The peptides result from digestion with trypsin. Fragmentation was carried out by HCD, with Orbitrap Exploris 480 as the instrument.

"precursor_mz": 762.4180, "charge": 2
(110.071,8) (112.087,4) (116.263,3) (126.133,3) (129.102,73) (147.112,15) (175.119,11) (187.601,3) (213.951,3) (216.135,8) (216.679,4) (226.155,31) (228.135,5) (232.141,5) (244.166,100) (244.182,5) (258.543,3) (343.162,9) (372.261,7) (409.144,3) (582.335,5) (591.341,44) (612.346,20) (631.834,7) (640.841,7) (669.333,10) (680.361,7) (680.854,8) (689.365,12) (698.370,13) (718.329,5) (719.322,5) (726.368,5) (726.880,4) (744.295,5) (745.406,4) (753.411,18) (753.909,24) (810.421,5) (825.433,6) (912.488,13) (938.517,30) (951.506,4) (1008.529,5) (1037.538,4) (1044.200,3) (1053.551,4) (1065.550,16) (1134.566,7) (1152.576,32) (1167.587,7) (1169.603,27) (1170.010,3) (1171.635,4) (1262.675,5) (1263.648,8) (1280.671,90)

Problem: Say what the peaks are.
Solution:
147.11 → y1 +K
244.17 → y2 +P
372.26 → y3 +K
912.49 → y10
591.34 → y12 2+ +LR
228.14 → b2 +LN
343.16 → b3 +D
612.35 → b5 +LR
951.51 → b9
1008.53 → b10 +G
1065.55 → b11 +G
1152.58 → b12 +S
1280.67 → b13 +K
640.84 → b13 2+
689.37 → b14 2+ +P
129.10 → y1-H2O
226.16 → y2-H2O
582.34 → y12-H2O 2+
1134.57 → b12-H2O
1263.65 → b13-NH3
631.83 → b13-H2O 2+
680.36 → b14-H2O 2+
680.85 → b14-NH3 2+
753.41 → precursor-H2O 2+
753.91 → precursor-NH3 2+
216.14 → internal-SK
112.09 → immonium R-NH3

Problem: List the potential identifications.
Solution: LNDLRPNAGGGSKPK
Certainty: 99%

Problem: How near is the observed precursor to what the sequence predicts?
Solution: Theoretical m/z 762.4181; mass error -0.1 ppm.

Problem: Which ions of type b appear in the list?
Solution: b2, b3, b5, b9, b10, b11, b12, b13 and b14.

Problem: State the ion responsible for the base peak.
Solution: That peak, m/z 244.166, is y2: the last 2 residues (PK), charge 1+.

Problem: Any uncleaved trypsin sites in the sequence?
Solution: None were missed.